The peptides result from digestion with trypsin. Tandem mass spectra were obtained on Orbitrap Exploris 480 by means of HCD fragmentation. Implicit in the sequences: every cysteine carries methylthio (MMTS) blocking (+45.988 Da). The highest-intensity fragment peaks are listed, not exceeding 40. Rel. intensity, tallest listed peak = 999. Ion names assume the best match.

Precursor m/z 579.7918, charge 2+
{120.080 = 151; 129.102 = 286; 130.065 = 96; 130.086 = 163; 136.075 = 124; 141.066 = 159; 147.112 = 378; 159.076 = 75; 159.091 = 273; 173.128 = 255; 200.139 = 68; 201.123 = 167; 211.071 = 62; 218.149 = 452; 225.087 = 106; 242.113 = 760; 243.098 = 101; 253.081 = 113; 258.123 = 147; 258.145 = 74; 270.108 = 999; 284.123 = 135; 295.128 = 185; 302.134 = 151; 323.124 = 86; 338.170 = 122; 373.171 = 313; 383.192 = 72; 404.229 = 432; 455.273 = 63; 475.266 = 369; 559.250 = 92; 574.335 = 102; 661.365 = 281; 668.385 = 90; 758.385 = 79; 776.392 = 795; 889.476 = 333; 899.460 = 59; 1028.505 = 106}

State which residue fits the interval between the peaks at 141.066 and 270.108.
A difference of 129.042 is observed; it matches glutamate (E), residue mass 129.043.

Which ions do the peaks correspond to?
147.112	y1 +K
218.149	y2 +A
404.229	y3 +W
475.266	y4 +A
574.335	y5 +V
661.365	y6 +S
776.392	y7 +D
889.476	y8 +I
141.066	b1 +[Delta:H(2)C(2)]-N
270.108	b2 +E
383.192	b3 +I
129.102	y1-H2O
130.086	y1-NH3
200.139	y2-H2O
201.123	y2-NH3
758.385	y7-H2O
253.081	b2-NH3
242.113	a2
258.123	internal-AW
258.145	internal-SVA
284.123	internal-DSV-H2O
302.134	internal-DSV
373.171	internal-DSVA
159.091	imm(W)

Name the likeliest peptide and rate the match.
1. [Delta:H(2)C(2)]-NEIDSVAWAK: very likely